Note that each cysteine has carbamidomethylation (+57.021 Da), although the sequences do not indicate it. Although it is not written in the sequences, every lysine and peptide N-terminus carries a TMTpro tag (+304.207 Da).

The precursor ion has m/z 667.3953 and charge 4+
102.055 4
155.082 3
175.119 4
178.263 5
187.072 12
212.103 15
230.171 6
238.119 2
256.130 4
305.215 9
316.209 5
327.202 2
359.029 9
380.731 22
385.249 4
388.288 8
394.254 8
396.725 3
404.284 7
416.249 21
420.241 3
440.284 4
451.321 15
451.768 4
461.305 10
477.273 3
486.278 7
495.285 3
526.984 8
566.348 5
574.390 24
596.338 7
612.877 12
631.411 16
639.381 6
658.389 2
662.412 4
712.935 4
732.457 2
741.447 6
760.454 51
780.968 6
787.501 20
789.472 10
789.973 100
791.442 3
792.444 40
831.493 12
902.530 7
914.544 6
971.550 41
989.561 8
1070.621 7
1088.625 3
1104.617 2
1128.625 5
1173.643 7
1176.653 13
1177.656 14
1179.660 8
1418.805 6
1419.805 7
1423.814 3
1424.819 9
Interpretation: VGLGEAASVPGTVKPEDK
Posterior probability: 99%
Calculated monoisotopic mass: 2665.5472 Da; Matched intensity: 66%; Bond coverage: 16 of 17; Species: Mus musculus
Identified fragments:
789.973	y9²⁺
760.454	b5
971.550	b8-H2O
792.444	y4
574.390	b3
787.501	int. PGTVK
631.411	b4
451.321	y1
187.072	int. GE
831.493	b6
612.877	y5²⁺
461.305	b2
1424.819	b13-H2O
305.215	whole tag
989.561	b8
526.984	y9³⁺
1070.621	b9-H2O
404.284	b1
902.530	b7
741.447	y8²⁺
780.968	y9-H2O²⁺
566.348	y2
102.055	imm. E
256.130	int. PGT
662.412	y6²⁺
712.935	y7²⁺
396.725	y4²⁺
155.082	int. PG
1088.625	b9
732.457	a5
238.119	int. PGT-H2O

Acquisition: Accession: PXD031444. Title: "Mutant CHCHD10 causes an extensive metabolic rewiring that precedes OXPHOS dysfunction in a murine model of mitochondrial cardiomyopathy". The sample was obtained from Mus musculus. Conditions of this sample: material: heart. The peptides result from digestion with trypsin. The measurements used Orbitrap Fusion Lumos as the mass spectrometer and HCD for fragmentation.